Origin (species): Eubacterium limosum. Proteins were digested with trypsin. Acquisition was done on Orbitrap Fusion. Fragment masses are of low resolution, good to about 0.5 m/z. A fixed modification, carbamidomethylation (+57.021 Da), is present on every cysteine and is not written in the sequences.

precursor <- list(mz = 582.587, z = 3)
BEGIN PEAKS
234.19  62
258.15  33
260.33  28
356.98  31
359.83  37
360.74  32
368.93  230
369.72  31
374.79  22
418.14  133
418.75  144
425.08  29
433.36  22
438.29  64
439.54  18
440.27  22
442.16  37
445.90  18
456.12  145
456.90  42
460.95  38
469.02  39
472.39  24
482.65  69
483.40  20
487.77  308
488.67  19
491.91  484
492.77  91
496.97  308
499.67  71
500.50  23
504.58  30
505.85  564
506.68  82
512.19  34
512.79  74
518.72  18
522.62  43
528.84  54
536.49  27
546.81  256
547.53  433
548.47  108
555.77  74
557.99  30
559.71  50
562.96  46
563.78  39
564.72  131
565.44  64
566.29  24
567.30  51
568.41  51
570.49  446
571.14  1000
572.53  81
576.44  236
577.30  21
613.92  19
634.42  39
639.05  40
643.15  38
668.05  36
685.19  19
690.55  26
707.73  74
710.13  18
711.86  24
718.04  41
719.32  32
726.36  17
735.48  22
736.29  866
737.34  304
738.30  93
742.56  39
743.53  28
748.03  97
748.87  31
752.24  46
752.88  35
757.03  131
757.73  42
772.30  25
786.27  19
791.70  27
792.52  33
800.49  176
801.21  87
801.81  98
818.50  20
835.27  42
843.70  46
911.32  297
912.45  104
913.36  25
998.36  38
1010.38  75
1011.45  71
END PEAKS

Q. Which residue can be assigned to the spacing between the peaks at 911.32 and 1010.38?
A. Taking the difference yields 99.06, in agreement with valine (V), residue mass 99.07.

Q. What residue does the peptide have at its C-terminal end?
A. Lysine, symbol K.

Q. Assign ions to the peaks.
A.
234.19,y2
368.93,y6++
418.14,y7++
456.12,b8++
496.97,b9-H2O++
505.85,b9++
576.44,y5
577.30,y5 13C
736.29,y6
737.34,y6 13C
748.03,b13-H2O++ or b7
757.03,b13++
800.49,b14++
801.81,y13++
835.27,y7
911.32,b8
912.45,b8 13C
998.36,y8
1010.38,b9

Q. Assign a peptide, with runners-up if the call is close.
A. GSTSHYDYVCNEVSK, probability 99%

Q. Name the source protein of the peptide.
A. 6,7-dimethyl-8-ribityllumazine synthase (ribH, A0AAC9QWF5), residues 84 to 98.